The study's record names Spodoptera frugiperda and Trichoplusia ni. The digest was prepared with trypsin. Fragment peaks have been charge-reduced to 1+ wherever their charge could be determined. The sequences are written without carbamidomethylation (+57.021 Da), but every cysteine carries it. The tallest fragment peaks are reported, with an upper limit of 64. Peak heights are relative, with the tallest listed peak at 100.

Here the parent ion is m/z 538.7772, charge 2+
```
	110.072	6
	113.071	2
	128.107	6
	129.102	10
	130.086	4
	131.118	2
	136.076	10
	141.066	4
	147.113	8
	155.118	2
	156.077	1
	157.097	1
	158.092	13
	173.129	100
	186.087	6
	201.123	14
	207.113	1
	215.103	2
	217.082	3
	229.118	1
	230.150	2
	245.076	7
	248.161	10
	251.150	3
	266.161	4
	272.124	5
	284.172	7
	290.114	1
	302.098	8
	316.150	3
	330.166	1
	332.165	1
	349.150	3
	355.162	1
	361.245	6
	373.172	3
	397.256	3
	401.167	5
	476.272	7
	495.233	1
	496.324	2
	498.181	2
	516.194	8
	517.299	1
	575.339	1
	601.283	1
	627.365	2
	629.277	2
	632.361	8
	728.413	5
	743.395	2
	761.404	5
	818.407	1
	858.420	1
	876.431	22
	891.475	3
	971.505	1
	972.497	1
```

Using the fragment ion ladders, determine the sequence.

The precursor sits at m/z 538.7772 with charge 2+, so the neutral mass is 1075.540 Da.

y-ion series, C-terminus onward, starting at 19.018 (water plus a proton):
y1 147.113: +128.095 = K
y2 248.161: +101.048 = T
y3 361.245: +113.084 = L/I
y4 476.272: +115.027 = D
y5 575.339: +99.067 = V
y6 632.361: +57.022 = G
y7 761.404: +129.043 = E
y8 876.431: +115.027 = D
The gap from the last y ion to the whole peptide (MH+) is 200.12, which corresponds to tentatively L/I + S, or T + V, order unknown

b series, read from the N-terminus, starting from a proton (1.007):
b2 201.123: +200.116 = tentatively L/I + S, or T + V, order unknown
b3 316.150: +115.027 = D
b 601.283: +285.133 = tentatively E + R, or V + W, order unknown

These singly charged ions give only part of the sequence: {200.116}DEGVDLTK. L = Leu or Ile.

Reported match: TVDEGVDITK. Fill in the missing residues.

200.116 = TV (calculated 200.116)
The peptide's calculated mass is 1075.540 Da.

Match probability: 99%
What each peak is: a2 173.129; y8 876.431; b2 201.123; y1-18 129.102; y2 248.161; y1 147.113; y6 632.361; int(DEG) 302.098; y4 476.272; int(DE) 245.076; y3 361.245; int(VDEG) 401.167; int(GVD) 272.124; y7 761.404; y1-17 130.086; b3 316.150; int(DE-28) 217.082; y2-18 230.150; y7-18 743.395; int(VD) 215.103; y8-18 858.420; int(DIT) 330.166; y5 575.339; int(DI) 229.118; b6 601.283; int(GV) 157.097